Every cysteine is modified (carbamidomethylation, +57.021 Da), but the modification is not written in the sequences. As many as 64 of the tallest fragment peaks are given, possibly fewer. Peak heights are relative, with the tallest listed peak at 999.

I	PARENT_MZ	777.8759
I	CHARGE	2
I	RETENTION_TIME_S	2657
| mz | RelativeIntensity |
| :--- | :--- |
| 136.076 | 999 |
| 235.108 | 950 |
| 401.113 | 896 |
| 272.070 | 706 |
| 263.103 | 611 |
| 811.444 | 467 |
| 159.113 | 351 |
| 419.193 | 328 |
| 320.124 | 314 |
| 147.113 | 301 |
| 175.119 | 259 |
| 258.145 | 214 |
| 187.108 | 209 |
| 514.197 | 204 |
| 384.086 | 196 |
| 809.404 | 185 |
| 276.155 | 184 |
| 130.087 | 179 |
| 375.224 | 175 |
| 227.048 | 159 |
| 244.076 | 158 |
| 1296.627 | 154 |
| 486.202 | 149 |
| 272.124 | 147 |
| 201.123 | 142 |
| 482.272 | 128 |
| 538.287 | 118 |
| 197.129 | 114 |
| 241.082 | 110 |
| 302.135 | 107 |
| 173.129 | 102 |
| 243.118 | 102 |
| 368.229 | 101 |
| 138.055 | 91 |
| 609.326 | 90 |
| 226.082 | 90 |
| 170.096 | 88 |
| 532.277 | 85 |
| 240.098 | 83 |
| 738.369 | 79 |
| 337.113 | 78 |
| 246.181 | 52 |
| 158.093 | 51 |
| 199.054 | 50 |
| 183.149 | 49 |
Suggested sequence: DFINQQAEAYVEK
ID confidence: 0.99
PTMs: none
Monoisotopic mass: 1553.7362 Da
Share of listed intensity explained: 41%
Cleavages seen: 8 of 12
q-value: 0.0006
Protein: Secretogranin-3 (SCG3, A0A9L0RZR1)
Protein's organism: Equus caballus
Measured neutral mass: 1553.737 Da
Interpreted peaks: 147.113 y1, 276.155 y2, 375.224 y3, 538.287 y4, 609.326 y5, 738.369 y6, 809.404 y7, 263.103 b2, 130.087 y1-NH3, 258.145 y2-H2O, 235.108 a2, 272.124 AEA internal, 136.076 immonium Y

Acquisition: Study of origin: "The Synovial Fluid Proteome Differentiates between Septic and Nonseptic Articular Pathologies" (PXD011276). Species: Equus caballus. The study profiles the equine synovial fluid proteome to find protein markers that separate septic from non-septic joint disease, and osteoarthritis from osteochondrosis. Synovial fluid from clinically diagnosed horses and from healthy abattoir joints was compared by label-free quantitative proteomics. The runs here cover the healthy, osteoarthritis and osteochondrosis groups. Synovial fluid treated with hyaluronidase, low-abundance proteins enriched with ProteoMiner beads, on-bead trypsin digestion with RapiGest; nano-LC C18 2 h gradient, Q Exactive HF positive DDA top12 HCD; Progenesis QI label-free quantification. Sample details: material: synovial fluid; health: healthy; collection: post mortem, abattoir; extract: ProteoMiner low-abundance protein enrichment, on-bead tryptic digest. Proteolytic enzyme: trypsin.